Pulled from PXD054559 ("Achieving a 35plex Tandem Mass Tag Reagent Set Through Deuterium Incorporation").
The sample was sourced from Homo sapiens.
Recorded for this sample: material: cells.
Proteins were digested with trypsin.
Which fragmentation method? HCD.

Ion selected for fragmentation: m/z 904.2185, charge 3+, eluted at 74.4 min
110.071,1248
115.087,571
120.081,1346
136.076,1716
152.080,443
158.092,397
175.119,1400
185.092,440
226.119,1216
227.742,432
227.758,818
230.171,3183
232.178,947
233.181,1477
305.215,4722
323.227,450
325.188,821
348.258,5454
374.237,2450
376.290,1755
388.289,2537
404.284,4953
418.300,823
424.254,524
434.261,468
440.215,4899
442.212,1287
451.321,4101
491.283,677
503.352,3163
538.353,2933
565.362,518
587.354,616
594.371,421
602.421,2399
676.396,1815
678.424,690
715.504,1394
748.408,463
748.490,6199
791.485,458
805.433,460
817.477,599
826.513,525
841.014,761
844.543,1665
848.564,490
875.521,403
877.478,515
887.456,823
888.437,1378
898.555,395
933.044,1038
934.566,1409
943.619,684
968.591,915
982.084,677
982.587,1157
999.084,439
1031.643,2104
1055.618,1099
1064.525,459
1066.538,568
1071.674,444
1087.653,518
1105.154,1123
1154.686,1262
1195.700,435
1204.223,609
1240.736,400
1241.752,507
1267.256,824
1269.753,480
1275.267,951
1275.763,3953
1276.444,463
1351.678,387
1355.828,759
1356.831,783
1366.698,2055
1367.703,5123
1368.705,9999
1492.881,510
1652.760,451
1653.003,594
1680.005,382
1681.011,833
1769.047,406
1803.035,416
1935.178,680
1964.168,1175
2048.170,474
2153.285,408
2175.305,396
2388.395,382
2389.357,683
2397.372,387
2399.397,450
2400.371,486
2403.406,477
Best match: [TMTpro]-VVVLEVQQRPQVPSVPISK[TMTpro]
Match probability: 0.99
PTMs: a TMTpro tag on the N-terminus and a TMTpro tag on K19
Formula: C111[13C]14H214N28[15N]4O33
Calculated mass: 2709.6402 Da
Precursor mass error: -2.4 ppm
Explained intensity: 33%
Cleavages seen: 12 of 18
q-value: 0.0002
Species: Homo sapiens
Order not fixed by the main ion series: Q8-R9, P10-V12, P13-V15, P16-I17
Labelled peaks: 305.215 = tag ion, 325.188 = internal-PQV, 376.290 = a1, 404.284 = b1, 451.321 = y1, 503.352 = b2, 538.353 = y2, 602.421 = b3, 678.424 = b9^2, 715.504 = b4, 748.490 = y4, 844.543 = b5, 875.521 = y13-18^2, 898.555 = precursor-17^3, 943.619 = b6, 982.084 = b15^2, 982.587 = b15^2 13C, 1031.643 = y7, 1071.674 = b7, 1241.752 = y9-17, 1355.828 = b9, 1356.831 = b9 13C, 1680.005 = b12